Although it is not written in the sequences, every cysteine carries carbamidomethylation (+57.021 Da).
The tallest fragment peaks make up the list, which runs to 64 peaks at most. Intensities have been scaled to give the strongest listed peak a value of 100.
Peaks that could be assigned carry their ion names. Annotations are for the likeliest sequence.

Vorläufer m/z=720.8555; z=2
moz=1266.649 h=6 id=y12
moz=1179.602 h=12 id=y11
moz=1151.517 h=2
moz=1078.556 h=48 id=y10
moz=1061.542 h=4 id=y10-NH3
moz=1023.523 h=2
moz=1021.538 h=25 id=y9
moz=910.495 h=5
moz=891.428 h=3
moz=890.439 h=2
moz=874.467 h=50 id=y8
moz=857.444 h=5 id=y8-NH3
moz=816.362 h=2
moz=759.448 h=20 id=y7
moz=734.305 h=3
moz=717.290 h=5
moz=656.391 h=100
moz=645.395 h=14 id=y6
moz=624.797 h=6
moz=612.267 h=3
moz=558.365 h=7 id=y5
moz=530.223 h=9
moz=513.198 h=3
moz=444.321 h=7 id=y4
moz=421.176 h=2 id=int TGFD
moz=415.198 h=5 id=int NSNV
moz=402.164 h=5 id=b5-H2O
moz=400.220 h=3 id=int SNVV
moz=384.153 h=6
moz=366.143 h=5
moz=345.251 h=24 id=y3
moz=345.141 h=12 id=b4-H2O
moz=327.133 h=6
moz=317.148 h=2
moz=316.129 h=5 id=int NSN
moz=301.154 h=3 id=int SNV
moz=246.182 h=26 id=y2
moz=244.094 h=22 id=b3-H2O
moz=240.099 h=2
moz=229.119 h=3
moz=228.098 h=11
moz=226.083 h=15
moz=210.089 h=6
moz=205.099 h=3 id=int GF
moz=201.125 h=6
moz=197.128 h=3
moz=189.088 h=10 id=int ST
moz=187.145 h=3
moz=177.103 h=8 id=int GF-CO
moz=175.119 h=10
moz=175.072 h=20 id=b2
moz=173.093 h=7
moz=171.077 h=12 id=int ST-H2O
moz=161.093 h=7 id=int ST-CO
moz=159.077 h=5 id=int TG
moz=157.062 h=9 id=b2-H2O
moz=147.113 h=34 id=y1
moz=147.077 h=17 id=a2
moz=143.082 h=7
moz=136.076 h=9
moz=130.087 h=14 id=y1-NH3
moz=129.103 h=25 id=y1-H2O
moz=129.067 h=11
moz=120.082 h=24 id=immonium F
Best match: SSSTGFDNSNVVVK
Probability: 99%
Molecular formula: C60H97N17O24 | Mass error: +5.0 ppm | Share of listed intensity explained: 66% | Observed mass: 1439.696 Da | Peptide ends: one end was not made by the enzyme

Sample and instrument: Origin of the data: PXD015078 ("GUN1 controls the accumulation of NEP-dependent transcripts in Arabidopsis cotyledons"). Sample origin: Arabidopsis thaliana. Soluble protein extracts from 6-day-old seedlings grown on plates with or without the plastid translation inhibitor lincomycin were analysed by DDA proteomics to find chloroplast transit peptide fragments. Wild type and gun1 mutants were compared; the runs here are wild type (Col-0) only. Experimental condition: strain: Col-0; genotype: wild type; material: seedlings (cotyledons); treatment: none (no lincomycin); time: 6 days after sowing; extract: soluble protein fraction. Digestion: trypsin. Instrument: Q Exactive.